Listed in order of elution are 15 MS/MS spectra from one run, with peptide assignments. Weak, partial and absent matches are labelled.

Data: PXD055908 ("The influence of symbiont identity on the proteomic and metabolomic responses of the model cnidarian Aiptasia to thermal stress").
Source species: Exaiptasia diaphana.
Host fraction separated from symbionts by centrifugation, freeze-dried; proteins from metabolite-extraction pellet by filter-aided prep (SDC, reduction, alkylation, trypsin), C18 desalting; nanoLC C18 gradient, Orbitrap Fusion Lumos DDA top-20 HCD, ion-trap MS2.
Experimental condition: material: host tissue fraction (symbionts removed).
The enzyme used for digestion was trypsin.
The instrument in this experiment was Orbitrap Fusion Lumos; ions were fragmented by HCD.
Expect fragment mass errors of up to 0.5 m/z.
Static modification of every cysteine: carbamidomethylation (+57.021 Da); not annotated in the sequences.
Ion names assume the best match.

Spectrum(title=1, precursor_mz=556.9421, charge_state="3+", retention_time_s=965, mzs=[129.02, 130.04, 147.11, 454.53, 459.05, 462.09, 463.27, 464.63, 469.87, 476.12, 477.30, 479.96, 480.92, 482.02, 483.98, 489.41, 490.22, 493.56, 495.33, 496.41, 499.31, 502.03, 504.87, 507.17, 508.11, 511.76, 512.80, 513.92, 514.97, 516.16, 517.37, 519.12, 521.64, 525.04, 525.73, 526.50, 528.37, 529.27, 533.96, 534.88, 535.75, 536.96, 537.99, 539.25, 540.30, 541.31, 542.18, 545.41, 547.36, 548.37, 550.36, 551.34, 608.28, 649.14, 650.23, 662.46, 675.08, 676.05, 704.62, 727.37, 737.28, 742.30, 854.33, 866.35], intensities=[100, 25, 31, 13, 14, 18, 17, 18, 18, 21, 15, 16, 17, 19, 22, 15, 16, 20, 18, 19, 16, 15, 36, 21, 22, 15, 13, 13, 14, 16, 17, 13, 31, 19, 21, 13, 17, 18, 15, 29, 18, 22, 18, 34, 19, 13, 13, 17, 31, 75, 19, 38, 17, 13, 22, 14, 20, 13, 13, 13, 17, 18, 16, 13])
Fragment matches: 147.11 (y1 +K), 608.28 (y5), 737.28 (y6 +E), 866.35 (y7 +E), 727.37 (y12^2+), 459.05 (b4), 675.08 (b6 +SE), 129.02 (y1-H2O), 519.12 (y4-H2O)
Suggested sequence: KSENSEQEEAYKVK
How sure: fairly high
Formula: C70H113N19O28
Theoretical neutral mass: 1667.8002 Da

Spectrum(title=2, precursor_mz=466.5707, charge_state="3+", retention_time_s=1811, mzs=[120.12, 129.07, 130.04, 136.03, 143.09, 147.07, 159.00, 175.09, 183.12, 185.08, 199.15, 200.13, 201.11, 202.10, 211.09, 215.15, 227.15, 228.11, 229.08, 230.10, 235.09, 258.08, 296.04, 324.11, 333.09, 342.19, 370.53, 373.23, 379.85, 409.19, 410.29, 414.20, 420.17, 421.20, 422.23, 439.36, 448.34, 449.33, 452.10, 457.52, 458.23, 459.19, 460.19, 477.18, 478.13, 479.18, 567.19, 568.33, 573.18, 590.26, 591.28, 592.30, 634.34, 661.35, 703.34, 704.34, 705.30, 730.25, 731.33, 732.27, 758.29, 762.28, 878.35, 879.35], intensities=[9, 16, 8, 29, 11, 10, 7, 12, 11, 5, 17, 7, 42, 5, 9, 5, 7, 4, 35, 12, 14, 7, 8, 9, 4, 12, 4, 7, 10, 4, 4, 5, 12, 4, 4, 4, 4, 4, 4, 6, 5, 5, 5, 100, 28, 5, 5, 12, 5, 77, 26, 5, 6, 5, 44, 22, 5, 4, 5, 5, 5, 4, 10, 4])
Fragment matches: nothing assigned
Suggested sequence: no reliable match

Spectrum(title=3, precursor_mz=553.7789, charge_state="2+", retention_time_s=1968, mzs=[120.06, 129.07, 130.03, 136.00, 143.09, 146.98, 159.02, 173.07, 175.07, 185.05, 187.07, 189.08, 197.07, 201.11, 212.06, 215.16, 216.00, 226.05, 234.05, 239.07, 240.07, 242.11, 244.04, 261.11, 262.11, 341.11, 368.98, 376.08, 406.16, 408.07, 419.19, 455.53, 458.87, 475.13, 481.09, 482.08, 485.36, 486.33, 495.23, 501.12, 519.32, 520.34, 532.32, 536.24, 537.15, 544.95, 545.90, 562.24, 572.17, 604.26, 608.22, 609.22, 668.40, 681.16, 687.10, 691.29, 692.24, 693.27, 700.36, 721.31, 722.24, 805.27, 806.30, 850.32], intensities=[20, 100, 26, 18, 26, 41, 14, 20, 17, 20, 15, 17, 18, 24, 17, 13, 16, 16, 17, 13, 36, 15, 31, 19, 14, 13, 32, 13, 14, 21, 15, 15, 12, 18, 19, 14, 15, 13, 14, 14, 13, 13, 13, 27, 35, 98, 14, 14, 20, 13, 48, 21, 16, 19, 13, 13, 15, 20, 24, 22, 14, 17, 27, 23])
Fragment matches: 146.98 (y1 +K), 261.11 (y2 +N), 408.07 (y3 +F), 537.15 (y4 +E), 608.22 (y5 +A), 721.31 (y6 +I), 850.32 (y7 +E), 129.07 (y1-H2O), 244.04 (y2-NH3), 239.07 (b2-H2O), 240.07 (b2-NH3), 368.98 (b3-NH3), 544.95 (prec-H2O^2+), 120.06 (immonium F), 609.22 (y5 13C)
Suggested sequence: QQEIAEFNK
How sure: high
Formula: C48H75N13O17
Theoretical neutral mass: 1105.5404 Da

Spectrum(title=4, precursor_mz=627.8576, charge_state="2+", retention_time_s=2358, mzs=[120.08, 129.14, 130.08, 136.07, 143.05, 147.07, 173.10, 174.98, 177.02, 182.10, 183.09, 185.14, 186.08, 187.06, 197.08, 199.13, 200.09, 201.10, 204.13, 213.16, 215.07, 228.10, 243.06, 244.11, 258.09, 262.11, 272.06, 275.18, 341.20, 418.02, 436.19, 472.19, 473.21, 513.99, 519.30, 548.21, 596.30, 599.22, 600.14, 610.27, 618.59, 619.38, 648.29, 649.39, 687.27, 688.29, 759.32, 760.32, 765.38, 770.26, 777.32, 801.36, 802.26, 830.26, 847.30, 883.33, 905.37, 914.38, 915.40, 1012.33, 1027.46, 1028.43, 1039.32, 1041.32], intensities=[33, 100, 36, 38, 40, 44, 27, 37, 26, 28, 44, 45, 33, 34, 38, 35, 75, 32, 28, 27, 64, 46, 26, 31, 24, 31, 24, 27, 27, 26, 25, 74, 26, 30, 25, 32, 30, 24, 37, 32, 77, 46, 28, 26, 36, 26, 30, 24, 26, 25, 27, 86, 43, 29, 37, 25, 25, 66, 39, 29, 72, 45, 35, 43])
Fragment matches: 147.07 (y1 +K), 262.11 (y2 +D), 472.19 (y4 +PI), 600.14 (y5 +Q), 801.36 (y7 +SN), 914.38 (y8 +I), 1027.46 (y9 +I), 228.10 (b2 +QV), 341.20 (b3 +I), 436.19 (b4-H2O), 765.38 (b7-H2O), 200.09 (a2), 618.59 (prec-H2O^2+), 473.21 (y4 13C), 802.26 (y7 13C), 915.40 (y8 13C), 1028.43 (y9 13C)
Suggested sequence: QVIISNQPIDK
How sure: fairly high
Formula: C55H95N15O18
Theoretical neutral mass: 1253.6980 Da

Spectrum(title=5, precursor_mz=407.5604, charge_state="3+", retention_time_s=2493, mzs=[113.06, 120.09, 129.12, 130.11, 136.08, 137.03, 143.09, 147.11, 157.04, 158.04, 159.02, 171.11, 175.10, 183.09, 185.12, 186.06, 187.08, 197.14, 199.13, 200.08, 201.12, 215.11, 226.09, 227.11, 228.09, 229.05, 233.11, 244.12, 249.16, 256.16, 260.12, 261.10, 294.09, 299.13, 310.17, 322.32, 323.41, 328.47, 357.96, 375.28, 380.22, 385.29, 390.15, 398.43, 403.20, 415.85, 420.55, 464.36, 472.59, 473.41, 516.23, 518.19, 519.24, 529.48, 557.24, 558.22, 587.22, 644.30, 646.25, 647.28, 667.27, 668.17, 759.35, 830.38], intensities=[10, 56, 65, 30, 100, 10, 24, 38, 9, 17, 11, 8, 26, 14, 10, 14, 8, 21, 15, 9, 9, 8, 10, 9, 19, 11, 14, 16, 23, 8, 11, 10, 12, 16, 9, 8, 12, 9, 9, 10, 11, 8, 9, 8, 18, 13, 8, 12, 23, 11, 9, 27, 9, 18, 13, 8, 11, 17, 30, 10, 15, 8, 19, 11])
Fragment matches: 175.10 (y1 +R), 403.20 (y3 +VE), 518.19 (y4 +D), 646.25 (y5 +K), 759.35 (y6 +L), 380.22 (y6^2+), 830.38 (y7 +A), 415.85 (y7^2+), 529.48 (y9^2+ +LN), 157.04 (y1-H2O), 158.04 (y1-NH3), 557.24 (b5-H2O), 136.08 (immonium Y), 519.24 (y4 13C), 647.28 (y5 13C)
Suggested sequence: YLNALKDVER
How sure: high
Formula: C54H89N15O17
Theoretical neutral mass: 1219.6561 Da

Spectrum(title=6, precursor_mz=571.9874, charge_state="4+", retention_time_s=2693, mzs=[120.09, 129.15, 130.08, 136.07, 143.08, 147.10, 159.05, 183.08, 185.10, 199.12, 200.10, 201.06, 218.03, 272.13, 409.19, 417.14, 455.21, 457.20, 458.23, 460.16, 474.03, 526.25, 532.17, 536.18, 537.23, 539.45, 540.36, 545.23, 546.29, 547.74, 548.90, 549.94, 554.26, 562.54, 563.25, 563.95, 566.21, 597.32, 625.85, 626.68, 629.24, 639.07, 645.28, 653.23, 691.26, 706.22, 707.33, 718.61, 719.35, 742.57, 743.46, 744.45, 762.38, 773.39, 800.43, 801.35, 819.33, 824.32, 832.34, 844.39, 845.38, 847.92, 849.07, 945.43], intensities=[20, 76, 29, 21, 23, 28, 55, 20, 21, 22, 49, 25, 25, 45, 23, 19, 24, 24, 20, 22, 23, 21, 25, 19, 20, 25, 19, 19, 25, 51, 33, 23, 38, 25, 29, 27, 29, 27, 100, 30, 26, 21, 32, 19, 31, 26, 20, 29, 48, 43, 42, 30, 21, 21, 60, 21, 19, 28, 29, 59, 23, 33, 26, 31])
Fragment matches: 272.13 (y2 +PR), 409.19 (y3 +H), 546.29 (y4 +H), 706.22 (y5 +C), 547.74 (y8^2+ +CDL), 597.32 (y9^2+ +V), 625.85 (y10^2+ +G), 847.92 (y15^2+), 218.03 (b2 +GC), 200.10 (b2-H2O), 762.38 (y12^2+ or b9), 819.33 (y6 or y14^2+), 159.05 (immonium W)
Suggested sequence: GCGVGCGGGSWGVCDLCHHPR
How sure: high
Formula: C91H137N33O29S4
Theoretical neutral mass: 2283.9143 Da

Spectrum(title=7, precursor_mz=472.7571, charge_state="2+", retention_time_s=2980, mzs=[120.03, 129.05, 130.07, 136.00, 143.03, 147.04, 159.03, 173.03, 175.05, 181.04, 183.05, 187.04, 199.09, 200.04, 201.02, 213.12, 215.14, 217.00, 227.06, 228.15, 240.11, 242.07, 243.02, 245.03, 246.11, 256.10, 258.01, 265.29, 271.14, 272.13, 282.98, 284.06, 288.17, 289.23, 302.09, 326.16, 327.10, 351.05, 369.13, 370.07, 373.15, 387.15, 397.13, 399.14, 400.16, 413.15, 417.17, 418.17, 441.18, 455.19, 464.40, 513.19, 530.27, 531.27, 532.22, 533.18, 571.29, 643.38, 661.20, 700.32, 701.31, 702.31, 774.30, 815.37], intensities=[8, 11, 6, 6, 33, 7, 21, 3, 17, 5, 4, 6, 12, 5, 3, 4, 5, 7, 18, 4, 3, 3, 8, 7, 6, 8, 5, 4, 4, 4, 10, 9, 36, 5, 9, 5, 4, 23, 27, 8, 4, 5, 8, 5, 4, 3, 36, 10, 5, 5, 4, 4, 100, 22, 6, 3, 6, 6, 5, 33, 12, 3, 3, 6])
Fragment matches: 175.05 (y1 +R), 288.17 (y2 +L), 417.17 (y3 +E), 530.27 (y4 +I), 643.38 (y5 +I), 700.32 (y6 +G), 351.05 (y6^2+), 815.37 (y7 +D), 245.03 (b2 +ED), 302.09 (b3 +G), 271.14 (y2-NH3), 227.06 (b2-H2O), 397.13 (b4-H2O), 217.00 (a2), 387.15 (a4), 418.17 (y3 13C), 531.27 (y4 13C), 701.31 (y6 13C)
Suggested sequence: EDGIIELR
How sure: high
Formula: C40H69N11O15
Theoretical neutral mass: 943.4975 Da

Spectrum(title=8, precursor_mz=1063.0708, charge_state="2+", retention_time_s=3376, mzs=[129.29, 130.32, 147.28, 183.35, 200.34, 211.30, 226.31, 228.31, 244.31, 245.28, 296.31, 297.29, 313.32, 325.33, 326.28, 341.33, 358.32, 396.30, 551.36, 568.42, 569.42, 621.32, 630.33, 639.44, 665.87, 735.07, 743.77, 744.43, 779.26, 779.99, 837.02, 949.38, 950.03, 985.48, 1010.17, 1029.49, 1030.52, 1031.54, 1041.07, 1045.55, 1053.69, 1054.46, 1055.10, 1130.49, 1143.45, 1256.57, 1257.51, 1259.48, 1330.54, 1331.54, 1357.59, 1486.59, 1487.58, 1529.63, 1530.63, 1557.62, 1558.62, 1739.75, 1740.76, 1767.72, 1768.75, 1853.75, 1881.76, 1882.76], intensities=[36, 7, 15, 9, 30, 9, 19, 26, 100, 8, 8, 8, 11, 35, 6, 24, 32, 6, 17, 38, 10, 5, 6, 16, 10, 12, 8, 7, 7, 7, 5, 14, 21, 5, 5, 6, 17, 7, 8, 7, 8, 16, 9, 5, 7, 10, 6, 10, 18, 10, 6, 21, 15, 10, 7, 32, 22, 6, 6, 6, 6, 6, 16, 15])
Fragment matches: nothing assigned
Suggested sequence: none found

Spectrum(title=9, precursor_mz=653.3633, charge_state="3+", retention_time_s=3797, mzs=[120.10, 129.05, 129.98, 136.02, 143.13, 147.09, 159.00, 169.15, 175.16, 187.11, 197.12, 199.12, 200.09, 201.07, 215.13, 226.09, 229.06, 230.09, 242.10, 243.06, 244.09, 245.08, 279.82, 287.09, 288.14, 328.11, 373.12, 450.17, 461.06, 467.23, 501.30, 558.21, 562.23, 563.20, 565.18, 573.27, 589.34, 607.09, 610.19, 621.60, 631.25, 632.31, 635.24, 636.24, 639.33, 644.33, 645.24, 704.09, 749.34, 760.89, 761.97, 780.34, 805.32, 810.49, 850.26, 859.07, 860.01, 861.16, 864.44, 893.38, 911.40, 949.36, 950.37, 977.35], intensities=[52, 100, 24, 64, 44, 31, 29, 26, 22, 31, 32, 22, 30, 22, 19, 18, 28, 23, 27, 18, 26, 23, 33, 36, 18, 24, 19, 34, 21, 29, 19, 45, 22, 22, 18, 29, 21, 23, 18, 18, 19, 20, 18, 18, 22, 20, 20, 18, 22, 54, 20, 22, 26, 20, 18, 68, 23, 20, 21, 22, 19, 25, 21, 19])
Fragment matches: 175.16 (y1 +R), 780.34 (y6), 893.38 (y7 +I), 562.23 (y9^2+ +ND), 760.89 (y13^2+), 810.49 (y14^2+ +V), 859.07 (y15^2+ +P), 573.27 (y15^3+), 242.10 (b2 +KL), 635.24 (y5-NH3), 120.10 (immonium F)
Suggested sequence: KLPVIEGVNDIKESFNR
How sure: fairly high
Formula: C87H144N24O27
Theoretical neutral mass: 1957.0633 Da

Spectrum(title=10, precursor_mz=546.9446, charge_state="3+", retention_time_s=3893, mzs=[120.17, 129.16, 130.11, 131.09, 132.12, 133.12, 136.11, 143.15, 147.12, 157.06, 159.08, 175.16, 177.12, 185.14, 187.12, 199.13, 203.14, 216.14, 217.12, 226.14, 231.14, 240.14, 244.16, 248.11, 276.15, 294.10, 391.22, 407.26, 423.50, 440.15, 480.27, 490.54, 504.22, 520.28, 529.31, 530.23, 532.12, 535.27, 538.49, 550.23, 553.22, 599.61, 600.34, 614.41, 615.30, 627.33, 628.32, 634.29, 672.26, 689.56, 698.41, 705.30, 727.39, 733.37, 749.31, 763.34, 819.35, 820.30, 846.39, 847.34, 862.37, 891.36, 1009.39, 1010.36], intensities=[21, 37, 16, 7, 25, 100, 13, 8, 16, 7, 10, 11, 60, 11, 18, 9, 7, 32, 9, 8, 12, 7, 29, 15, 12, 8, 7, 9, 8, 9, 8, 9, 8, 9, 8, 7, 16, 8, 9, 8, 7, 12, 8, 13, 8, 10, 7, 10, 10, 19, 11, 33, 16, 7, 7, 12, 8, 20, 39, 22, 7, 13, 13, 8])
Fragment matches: 147.12 (y1 +K), 294.10 (y2 +F), 407.26 (y3 +I), 535.27 (y4 +Q), 634.29 (y5 +V), 749.31 (y6 +D), 846.39 (y7 +P), 1009.39 (y8 +Y), 698.41 (y11^2+ +EEK), 244.16 (b2 +GW), 129.16 (y1-H2O), 276.15 (y2-H2O), 226.14 (b2-H2O), 216.14 (a2), 120.17 (immonium F), 136.11 (immonium Y), 159.08 (immonium W), 847.34 (y7 13C), 1010.36 (y8 13C)
Suggested sequence: GWEEKYPDVQIFK
How sure: high
Formula: C78H111N17O22
Theoretical neutral mass: 1637.8090 Da

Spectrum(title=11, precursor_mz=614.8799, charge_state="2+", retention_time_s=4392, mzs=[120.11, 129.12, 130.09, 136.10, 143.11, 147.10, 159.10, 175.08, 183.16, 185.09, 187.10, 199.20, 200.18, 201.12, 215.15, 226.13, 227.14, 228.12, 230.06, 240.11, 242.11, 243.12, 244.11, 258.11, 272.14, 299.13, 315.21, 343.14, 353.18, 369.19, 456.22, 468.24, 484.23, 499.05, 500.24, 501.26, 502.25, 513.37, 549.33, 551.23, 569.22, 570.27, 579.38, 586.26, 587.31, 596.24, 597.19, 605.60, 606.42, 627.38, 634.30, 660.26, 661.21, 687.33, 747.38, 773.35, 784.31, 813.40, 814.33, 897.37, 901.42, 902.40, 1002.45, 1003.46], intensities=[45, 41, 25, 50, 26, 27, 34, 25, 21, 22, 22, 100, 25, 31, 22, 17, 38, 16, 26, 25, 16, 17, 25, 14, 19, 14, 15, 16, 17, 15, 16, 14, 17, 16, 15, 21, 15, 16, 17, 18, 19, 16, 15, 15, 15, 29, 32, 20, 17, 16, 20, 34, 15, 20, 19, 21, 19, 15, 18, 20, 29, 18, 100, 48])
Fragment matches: 147.10 (y1 +K), 502.25 (y4 +LIE), 660.26 (y6 +SA), 773.35 (y7 +I), 901.42 (y9 +GA), 1002.45 (y10 +T), 227.14 (b2 +LI), 456.22 (b5 +TGA), 569.22 (b6 +I), 484.23 (y4-H2O), 551.23 (b6-H2O), 199.20 (a2), 661.21 (y6 13C), 902.40 (y9 13C), 1003.46 (y10 13C)
Suggested sequence: LITGAISALIEK
How sure: medium

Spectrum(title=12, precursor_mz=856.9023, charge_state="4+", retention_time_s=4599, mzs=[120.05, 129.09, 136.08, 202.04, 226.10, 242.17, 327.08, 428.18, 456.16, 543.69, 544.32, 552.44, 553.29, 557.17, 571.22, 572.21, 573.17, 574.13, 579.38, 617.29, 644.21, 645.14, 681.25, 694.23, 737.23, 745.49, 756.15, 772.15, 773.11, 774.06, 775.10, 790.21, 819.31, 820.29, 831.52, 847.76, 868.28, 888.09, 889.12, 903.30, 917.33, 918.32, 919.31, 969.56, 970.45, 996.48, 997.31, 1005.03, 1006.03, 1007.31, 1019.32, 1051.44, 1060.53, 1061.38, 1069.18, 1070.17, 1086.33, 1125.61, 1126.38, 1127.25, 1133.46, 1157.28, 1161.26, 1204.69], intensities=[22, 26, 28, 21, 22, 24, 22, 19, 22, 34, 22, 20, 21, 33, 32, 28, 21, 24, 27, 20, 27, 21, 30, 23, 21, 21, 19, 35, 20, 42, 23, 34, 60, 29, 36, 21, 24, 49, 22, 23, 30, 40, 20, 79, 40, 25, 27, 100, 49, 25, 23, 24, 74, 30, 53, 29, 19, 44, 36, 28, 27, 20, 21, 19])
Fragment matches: nothing assigned
Suggested sequence: unknown

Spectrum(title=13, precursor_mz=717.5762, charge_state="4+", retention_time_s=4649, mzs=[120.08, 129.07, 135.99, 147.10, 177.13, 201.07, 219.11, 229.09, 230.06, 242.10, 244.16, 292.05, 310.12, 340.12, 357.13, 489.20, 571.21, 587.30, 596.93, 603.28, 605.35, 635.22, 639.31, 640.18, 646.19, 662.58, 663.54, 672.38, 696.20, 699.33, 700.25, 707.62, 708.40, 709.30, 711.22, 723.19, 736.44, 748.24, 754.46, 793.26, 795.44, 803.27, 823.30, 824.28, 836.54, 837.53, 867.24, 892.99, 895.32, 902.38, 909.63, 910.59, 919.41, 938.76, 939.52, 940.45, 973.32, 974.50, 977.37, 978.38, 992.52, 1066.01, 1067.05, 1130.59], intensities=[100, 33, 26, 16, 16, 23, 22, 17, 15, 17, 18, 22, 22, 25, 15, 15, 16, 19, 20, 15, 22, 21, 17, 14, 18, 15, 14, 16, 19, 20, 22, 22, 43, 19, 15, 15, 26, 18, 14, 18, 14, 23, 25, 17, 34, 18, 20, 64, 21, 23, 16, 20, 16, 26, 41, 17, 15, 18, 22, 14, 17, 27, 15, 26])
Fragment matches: nothing assigned
Suggested sequence: unidentified

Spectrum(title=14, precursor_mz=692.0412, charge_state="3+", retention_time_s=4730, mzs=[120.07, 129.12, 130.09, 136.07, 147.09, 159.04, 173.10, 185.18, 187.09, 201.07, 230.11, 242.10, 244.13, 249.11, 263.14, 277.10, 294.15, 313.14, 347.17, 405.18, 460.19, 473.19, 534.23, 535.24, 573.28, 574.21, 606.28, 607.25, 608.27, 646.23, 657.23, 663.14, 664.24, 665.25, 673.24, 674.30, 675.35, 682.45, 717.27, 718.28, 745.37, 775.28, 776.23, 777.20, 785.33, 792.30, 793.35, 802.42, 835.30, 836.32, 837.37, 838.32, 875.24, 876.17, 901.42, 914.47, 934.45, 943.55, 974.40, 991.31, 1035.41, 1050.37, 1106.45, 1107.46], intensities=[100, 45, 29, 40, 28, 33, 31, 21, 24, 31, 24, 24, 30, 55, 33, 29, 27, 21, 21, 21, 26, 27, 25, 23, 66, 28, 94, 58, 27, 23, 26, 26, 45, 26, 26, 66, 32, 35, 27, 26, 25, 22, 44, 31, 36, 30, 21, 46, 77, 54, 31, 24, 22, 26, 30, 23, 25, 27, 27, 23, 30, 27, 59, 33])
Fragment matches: 147.09 (y1 +K), 347.17 (y3 +SL), 460.19 (y4 +L), 573.28 (y5 +L), 674.30 (y6 +T), 802.42 (y7 +Q), 901.42 (y8 +V), 943.55 (y18^2+), 242.10 (y2-H2O), 657.23 (y6-NH3), 934.45 (y18-H2O^2+), 574.21 (y5 13C), 675.35 (y6 13C)
Suggested sequence: TSGAAKDQVDAEVQTLLSLK
How sure: fairly high
Formula: C88H152N24O33
Theoretical neutral mass: 2073.0954 Da

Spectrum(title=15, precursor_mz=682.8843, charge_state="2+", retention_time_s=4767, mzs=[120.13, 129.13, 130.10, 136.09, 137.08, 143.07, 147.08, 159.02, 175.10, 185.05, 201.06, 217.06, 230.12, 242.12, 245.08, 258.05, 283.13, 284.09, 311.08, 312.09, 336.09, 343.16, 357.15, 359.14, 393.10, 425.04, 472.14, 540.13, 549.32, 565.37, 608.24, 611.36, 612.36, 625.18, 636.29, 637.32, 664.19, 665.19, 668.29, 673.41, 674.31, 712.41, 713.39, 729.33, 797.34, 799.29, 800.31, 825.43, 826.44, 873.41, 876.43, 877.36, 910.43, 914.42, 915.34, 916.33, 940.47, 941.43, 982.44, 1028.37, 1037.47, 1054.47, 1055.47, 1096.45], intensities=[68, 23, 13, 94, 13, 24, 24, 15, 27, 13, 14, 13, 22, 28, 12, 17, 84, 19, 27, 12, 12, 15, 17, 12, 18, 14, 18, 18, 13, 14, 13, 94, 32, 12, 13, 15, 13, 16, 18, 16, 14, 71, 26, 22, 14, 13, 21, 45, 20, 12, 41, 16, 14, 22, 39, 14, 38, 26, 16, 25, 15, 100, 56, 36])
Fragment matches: 175.10 (y1 +R), 611.36 (y5), 712.41 (y6 +T), 825.43 (y7 +L), 940.47 (y8 +D), 1054.47 (y9 +N), 311.08 (b2 +FY), 425.04 (b3 +N), 540.13 (b4 +D), 636.29 (b5-NH3), 283.13 (a2), 136.09 (immonium Y), 612.36 (y5 13C), 713.39 (y6 13C), 826.44 (y7 13C), 941.43 (y8 13C), 1055.47 (y9 13C)
Suggested sequence: FYNDLTPILLR
How sure: fairly high
Formula: C65H101N15O17
Theoretical neutral mass: 1363.7500 Da